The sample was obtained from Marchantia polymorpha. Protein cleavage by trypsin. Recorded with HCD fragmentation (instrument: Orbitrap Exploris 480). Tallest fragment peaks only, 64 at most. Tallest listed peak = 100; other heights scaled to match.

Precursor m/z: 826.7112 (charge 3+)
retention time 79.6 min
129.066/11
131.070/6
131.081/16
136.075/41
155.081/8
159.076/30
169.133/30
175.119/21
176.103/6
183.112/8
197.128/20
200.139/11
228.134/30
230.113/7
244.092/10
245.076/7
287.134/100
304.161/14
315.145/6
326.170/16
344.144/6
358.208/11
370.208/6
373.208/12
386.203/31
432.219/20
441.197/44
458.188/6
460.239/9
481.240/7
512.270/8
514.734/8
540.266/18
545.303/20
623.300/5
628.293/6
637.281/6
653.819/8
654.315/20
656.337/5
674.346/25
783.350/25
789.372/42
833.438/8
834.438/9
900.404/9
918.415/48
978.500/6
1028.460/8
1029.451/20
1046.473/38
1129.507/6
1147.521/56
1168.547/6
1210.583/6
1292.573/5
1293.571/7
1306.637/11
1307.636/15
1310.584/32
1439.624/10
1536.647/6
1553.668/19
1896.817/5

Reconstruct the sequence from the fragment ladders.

In neutral form, the 3+ precursor at m/z 826.7112 has a mass of 2477.112 Da.

y ions: C-terminus first, starting mass water plus a proton (19.018):
y1 175.119: +156.101 = R
y2 304.161: +129.042 = E
y3 432.219: +128.058 = Q
y4 545.303: +113.084 = L/I
y5 674.346: +129.043 = E
y6 789.372: +115.026 = D
y7 918.415: +129.043 = E
y8 1046.473: +128.058 = Q
y9 1147.521: +101.048 = T
y10 1310.584: +163.063 = Y
y11 1439.624: +129.040 = E
y12 1553.668: +114.044 = N
y? 1896.817: +343.149 = residues not identified by this step
From the final y ion to the full peptide (MH+): 581.30 = residues not identified by this step

For the b series, read from the N-terminus and start from a proton (1.007):
b2 159.076: +158.069 = a gap, perhaps A + S, or G + T
b3 287.134: +128.058 = Q
b4 386.203: +99.069 = V
b? 1168.547: +782.344 = residues not identified by this step

Joining the ladders at b 386.203 and y 1896.817: 196.11 = a gap, perhaps P + V

Reading, N- to C-terminus: {158.069}QV{196.11}{343.149}NEYTQEDELQER (unresolved stretches are given as masses). I and L are not distinguished.

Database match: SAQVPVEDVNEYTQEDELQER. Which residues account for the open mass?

158.069 = SA (calculated 158.069)
196.11 = PV (calculated 196.121)
343.149 = EDV (calculated 343.138)
Whole peptide: calculated 2477.119 Da, measured 2477.112.

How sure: 0.99
Assignments:
175.119	y1
304.161	y2
432.219	y3
545.303	y4
674.346	y5
789.372	y6
918.415	y7
1046.473	y8
1147.521	y9
1310.584	y10
1439.624	y11
1553.668	y12
1896.817	y15
159.076	b2
287.134	b3
386.203	b4
1168.547	b11
656.337	y5-H2O
900.404	y7-H2O
1028.460	y8-H2O
1029.451	y8-NH3
514.734	y8-H2O++
1129.507	y9-H2O
1292.573	y10-H2O
1536.647	y12-NH3
131.081	a2
358.208	a4
169.133	VP-CO internal
197.128	VP internal
200.139	QV-CO internal
228.134	QV internal
230.113	TQ internal
244.092	NE internal
245.076	ED internal
326.170	PVE internal
344.144	VED internal
441.197	PVED internal
458.188	EDVN internal
540.266	PVEDV internal
136.075	Imm-Y
1293.571	y10-H2O 13C